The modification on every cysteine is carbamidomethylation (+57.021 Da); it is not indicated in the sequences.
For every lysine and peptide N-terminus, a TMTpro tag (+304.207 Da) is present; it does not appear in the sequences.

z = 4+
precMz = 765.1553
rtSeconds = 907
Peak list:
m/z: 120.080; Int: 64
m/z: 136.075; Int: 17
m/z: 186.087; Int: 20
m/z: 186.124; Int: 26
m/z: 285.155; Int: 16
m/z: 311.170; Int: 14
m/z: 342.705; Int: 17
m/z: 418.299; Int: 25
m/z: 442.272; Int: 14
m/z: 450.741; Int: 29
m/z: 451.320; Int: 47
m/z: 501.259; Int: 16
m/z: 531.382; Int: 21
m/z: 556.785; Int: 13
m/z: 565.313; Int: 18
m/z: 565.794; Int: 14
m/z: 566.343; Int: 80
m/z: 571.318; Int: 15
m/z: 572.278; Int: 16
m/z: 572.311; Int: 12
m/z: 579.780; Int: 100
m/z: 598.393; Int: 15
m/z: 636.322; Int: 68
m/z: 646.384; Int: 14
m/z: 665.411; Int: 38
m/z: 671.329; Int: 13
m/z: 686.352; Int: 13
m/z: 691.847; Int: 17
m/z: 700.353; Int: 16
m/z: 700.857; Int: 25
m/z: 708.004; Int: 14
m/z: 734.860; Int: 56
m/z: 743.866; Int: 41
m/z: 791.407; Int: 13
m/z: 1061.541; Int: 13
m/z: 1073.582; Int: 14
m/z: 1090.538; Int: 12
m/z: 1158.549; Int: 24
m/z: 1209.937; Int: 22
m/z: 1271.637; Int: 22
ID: HELTDEELQSLFTNFANVVDK (confidence 0.99)
Chemical formula: C124[13C]14H215N29[15N]4O44 | Mass error: -1.0 ppm | Cleavages seen: 12 of 20 | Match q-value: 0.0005 | Protein's organism: Homo sapiens | Precursor neutral mass: 3056.592 Da
Peak annotations: 120.080 (Imm-F), 186.087 (internal-AN), 285.155 (internal-ANV), 342.705 (b3^2), 442.272 (b1), 450.741 (b5^2), 451.320 (y1), 566.343 (y2), 571.318 (b2), 579.780 (b7^2), 636.322 (b8^2), 665.411 (y3), 700.353 (b9^2), 700.857 (b9^2 13C), 734.860 (b10-H2O^2), 743.866 (b10^2), 791.407 (b11-H2O^2), 1090.538 (b16^2), 1158.549 (b7), 1271.637 (b8)

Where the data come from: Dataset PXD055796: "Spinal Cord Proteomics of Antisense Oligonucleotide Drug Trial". Species of origin: Homo sapiens. The protease used was trypsin. MS instrument: Orbitrap Astral | fragmentation: HCD.